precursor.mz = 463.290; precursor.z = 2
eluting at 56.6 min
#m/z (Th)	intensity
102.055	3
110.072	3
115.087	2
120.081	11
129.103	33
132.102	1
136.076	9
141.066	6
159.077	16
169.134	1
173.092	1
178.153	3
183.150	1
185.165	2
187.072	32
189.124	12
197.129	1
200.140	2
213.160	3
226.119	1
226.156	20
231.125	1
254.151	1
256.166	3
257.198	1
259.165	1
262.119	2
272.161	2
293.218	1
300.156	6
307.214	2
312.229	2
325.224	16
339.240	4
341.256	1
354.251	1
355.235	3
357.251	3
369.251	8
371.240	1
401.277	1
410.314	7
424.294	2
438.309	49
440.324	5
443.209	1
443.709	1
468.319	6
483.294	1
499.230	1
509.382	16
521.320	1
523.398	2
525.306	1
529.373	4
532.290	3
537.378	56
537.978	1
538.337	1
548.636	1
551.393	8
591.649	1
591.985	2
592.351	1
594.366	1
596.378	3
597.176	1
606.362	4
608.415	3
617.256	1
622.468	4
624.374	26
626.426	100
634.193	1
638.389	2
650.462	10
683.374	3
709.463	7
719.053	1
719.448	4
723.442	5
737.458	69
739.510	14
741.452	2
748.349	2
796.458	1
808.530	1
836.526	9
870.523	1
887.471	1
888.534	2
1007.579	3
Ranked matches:
  GEIPKVLVA [99%]
Modified residues: none
Molecular formula: C43H76N10O12
Share of listed intensity explained: 70%
From protein: AP-2 complex subunit alpha-2 (AP2A2, O94973)
Position in protein: 149-157
Peaks accounted for:
102.06 imm. E
159.08 a2
185.17 int(VL-CO)
187.07 b2
189.12 y2
213.16 int(VL)
226.16 int(PK)
254.15 b5-H2O(2+)
272.16 a3
300.16 b3
312.23 int(VLV)
325.22 int(PKV)
339.24 int(IPK)
341.26 int(KVL)
401.28 y4
438.31 int(IPKV)
440.32 int(KVLV)
525.31 b5
529.37 y5
537.38 int(PKVLV)
596.38 a6
606.36 b6-H2O
624.37 b6
626.43 y6
709.46 a7
719.45 b7-H2O
737.46 b7
739.51 y7
808.53 a8
836.53 b8

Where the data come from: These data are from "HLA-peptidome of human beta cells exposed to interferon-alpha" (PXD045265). The origin of the sample is Homo sapiens. Experimental condition: strain: ECN90 beta-cell line; material: pancreatic beta cells; treatment: interferon-alpha; fraction: even HPLC fractions pool. Proteolytic digestion was not part of the sample preparation. The instrument was Q Exactive HF.